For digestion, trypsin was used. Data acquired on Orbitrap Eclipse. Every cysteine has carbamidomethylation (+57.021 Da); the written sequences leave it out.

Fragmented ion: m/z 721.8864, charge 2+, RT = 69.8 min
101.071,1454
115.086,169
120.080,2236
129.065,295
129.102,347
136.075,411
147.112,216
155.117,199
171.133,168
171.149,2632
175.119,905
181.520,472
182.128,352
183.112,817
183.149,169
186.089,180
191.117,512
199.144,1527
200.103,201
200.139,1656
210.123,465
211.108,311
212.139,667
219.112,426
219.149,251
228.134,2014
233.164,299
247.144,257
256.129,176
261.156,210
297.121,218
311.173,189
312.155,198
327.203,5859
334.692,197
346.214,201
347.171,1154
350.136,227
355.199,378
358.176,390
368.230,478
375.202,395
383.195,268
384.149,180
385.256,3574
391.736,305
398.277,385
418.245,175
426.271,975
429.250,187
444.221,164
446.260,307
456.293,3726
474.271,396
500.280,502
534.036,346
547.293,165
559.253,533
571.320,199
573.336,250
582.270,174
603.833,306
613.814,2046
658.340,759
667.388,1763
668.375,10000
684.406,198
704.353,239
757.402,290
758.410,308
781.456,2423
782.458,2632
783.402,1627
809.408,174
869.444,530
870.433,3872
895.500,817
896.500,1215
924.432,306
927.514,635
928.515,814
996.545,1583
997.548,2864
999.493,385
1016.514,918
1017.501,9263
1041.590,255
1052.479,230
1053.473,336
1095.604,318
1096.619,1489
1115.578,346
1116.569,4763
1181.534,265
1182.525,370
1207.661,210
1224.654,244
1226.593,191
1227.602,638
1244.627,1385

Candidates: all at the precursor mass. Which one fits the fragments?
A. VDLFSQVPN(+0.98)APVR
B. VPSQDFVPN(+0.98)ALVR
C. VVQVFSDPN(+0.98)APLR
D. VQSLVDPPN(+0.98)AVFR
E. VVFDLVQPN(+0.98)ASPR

Candidate C.

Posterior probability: 99%
Annotated peaks: y1 (175.119) | y3 (385.256) | y4 (456.293) | y5 (571.320) | y6 (668.375) | y6++ (334.692) | y7 (783.402) | y8 (870.433) | y9 (1017.501) | y10 (1116.569) | y11 (1244.627) | b2 (199.144) | b3 (327.203) | b4 (426.271) | b5 (573.336) | y3-NH3 (368.230) | y7-H2O++ (383.195) | y9-H2O (999.493) | y11-NH3 (1227.602) | y11-H2O++ (613.814) | a2 (171.149) | a4 (398.277) | VQ-CO internal (200.139) | VF-CO internal (219.149) | VQ internal (228.134) | VF internal (247.144) | FSD internal (350.136) | QVF internal (375.202) | VQVF internal (474.271) | Imm-Q (101.071) | Imm-F (120.080)